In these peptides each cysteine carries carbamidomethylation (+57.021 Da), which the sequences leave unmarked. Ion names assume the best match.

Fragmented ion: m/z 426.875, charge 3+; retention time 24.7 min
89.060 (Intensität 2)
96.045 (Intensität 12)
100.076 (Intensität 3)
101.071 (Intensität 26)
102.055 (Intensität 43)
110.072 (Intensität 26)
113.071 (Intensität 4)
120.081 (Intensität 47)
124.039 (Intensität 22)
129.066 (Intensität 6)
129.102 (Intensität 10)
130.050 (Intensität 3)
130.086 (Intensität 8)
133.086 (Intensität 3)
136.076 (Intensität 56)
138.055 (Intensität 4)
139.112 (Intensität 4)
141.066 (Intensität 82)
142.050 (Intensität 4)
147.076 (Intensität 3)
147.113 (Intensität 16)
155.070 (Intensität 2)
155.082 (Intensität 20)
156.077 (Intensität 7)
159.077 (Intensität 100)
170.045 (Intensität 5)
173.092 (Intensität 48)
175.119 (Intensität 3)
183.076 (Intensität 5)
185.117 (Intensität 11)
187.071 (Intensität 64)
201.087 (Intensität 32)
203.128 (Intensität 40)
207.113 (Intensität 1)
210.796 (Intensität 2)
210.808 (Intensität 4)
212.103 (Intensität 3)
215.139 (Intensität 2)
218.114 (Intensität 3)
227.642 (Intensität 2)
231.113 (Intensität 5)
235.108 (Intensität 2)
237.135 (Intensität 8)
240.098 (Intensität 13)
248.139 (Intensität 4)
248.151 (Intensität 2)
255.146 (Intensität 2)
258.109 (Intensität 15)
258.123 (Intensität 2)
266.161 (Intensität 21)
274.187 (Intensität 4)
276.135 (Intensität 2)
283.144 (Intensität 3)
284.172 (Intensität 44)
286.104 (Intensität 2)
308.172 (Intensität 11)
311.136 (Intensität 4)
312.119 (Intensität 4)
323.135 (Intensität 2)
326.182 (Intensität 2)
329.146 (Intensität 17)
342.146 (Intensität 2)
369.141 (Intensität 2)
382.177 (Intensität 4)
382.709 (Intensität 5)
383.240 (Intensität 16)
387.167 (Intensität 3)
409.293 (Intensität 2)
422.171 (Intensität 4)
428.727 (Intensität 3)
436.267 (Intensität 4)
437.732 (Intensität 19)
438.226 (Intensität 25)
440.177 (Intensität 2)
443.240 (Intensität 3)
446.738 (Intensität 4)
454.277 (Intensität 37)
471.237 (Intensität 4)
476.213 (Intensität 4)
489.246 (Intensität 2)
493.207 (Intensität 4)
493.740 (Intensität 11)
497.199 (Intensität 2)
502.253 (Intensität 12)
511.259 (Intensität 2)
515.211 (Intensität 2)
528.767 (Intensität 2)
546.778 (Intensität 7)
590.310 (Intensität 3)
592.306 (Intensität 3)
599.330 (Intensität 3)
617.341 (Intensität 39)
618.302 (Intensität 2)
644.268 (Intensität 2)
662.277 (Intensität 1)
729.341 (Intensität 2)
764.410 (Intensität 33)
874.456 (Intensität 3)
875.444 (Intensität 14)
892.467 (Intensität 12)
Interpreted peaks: 101.071 is imm Q, 102.055 is imm E, 110.072 is imm H, 120.081 is imm F, 129.102 is y1-18, 130.086 is y1-17, 136.076 is imm Y, 147.113 is y1, 159.077 is a2, 173.092 is EA-28 internal, 183.076 is EA-18 internal, 187.071 is b2, 201.087 is EA internal, 207.113 is YA-28 internal, 227.642 is y4^2, 235.108 is YA internal, 237.135 is VH internal, 240.098 is b3-18, 248.139 is QF-28 internal, 258.109 is b3, 266.161 is y2-18, 276.135 is QF internal, 283.144 is FY-28 internal, 284.172 is y2, 308.172 is AVH internal, 311.136 is FY internal, 329.146 is AEQ internal, 369.141 is b4-18, 382.177 is FYA internal, 382.709 is y6^2, 383.240 is y3, 436.267 is y4-18, 438.226 is y7-17^2, 446.738 is y7^2, 454.277 is y4, 471.237 is YAVH internal, 476.213 is AEQF internal, 497.199 is b5-18, 502.253 is y8-18^2, 511.259 is y8^2, 515.211 is b5, 546.778 is y9^2, 617.341 is y5, 644.268 is b6-18, 662.277 is b6, 764.410 is y6, 875.444 is y7-17, 892.467 is y7
Proposed peptide: GEAEQFYAVHK, probability 99%
PTMs: none | Formula: C58H83N15O18 | Calculated monoisotopic mass: 1277.6041 Da | Explained intensity: 71% | Bond coverage: 9 of 10 | From protein: Nucleoside diphosphate kinase (ndk, Q0K958) | Species: Cupriavidus necator | Measured neutral mass: 1277.603 Da | Residues the ladder does not order: G1-E2

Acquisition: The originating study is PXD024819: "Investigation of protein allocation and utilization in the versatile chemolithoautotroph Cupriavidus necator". The biological material was derived from Cupriavidus necator H16. Bead-beating lysis in urea/TEAB, DTT reduction, chloroacetamide alkylation, Lys-C and trypsin digestion, SPE cleanup; nanoLC C18 (50 cm) 90 min gradient on Q Exactive HF, data-dependent top-8 acquisition, label-free. Recorded for this sample: strain: H16 (DSM 428); genome: GCA_000009285.2; material: whole cells; setting: chemostat steady state; medium: minimal medium, ammonium limitation (fructose carbon source); dilution rate: 0.25 per hour. The proteins were cleaved with trypsin. The spectra come from Q Exactive HF, and fragmentation was by HCD.